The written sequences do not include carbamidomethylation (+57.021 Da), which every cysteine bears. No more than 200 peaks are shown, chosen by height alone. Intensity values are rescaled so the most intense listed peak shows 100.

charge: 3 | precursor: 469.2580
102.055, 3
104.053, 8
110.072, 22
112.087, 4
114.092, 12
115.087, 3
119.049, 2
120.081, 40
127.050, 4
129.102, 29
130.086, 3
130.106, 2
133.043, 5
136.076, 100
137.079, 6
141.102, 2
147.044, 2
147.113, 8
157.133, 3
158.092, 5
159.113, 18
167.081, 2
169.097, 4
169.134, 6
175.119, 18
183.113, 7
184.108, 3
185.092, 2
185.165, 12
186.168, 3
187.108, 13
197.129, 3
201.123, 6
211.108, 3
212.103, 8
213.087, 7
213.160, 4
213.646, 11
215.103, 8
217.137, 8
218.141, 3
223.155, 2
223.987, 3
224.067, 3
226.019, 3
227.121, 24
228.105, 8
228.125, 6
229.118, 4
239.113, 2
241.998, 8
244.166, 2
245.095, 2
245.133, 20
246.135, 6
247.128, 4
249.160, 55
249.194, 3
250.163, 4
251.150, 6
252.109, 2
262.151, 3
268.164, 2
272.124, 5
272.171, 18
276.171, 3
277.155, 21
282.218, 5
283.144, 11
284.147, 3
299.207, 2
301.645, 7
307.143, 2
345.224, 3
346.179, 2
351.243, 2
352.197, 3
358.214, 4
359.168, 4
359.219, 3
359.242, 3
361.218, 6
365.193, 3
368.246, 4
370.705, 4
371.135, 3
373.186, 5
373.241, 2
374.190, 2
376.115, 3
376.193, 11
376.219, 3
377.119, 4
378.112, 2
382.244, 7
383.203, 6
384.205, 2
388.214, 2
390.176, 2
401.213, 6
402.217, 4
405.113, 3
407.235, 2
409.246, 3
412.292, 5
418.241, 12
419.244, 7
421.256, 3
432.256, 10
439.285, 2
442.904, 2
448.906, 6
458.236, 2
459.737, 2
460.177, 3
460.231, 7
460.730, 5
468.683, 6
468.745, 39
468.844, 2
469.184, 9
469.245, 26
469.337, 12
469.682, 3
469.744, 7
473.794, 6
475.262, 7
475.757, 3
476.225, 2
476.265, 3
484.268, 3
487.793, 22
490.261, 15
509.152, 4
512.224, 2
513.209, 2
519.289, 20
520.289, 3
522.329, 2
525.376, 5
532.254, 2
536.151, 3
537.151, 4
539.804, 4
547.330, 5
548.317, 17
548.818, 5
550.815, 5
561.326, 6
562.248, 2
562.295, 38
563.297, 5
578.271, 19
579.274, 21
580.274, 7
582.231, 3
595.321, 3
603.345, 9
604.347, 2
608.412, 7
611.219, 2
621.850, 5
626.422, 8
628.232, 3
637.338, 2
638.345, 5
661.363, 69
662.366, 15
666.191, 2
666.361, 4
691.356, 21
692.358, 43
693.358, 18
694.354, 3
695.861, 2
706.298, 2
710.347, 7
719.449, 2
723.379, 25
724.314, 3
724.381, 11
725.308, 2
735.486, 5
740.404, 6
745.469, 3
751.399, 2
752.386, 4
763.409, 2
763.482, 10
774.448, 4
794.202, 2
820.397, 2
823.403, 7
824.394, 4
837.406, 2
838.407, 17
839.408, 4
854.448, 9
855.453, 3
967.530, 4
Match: YFKINHIESVR 0.99
Mods: none
Formula: C65H100N18O17
Calculated monoisotopic mass: 1404.7514 Da
Precursor mass error: +0.6 ppm
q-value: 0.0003
Measured neutral mass: 1404.752 Da
Residues whose order the peaks leave open: S9-V10
Peak identities:
136.076 → Imm-Y
120.081 → Imm-F
723.379 → y6-NH3
110.072 → Imm-H
175.119 → y1
548.317 → y9++
490.261 → y4
283.144 → a2
724.381 → y6-NH3 isotope
854.448 → y7
603.345 → y5
475.262 → y8-H2O++
740.404 → y6
137.079 → Imm-Y isotope
361.218 → y3
548.818 → y9++ isotope
158.092 → y1-NH3
621.850 → y10++
539.804 → y9-NH3++
967.530 → y8
112.087 → Imm-R-NH3
666.361 → b5
370.705 → y6++
855.453 → y7 isotope
484.268 → y8++
102.055 → Imm-E
365.193 → int(INH)
475.757 → y8-NH3++
284.147 → a2 isotope
604.347 → y5 isotope
Apparently also in the isolation window: VDGFSTVGR (2+, m/z 469.24): b2 215.103, b3 272.124, y4 432.256, y5 519.289, y8 838.407

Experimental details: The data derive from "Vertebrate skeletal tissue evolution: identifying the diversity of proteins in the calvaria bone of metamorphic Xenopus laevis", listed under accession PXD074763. The sample is from Xenopus laevis. The sample: material: calvaria bone (frontoparietal); time: stage NF60 (metamorphic tadpole). The proteins underwent trypsin digestion. Run on Q Exactive HF-X, fragmented with HCD.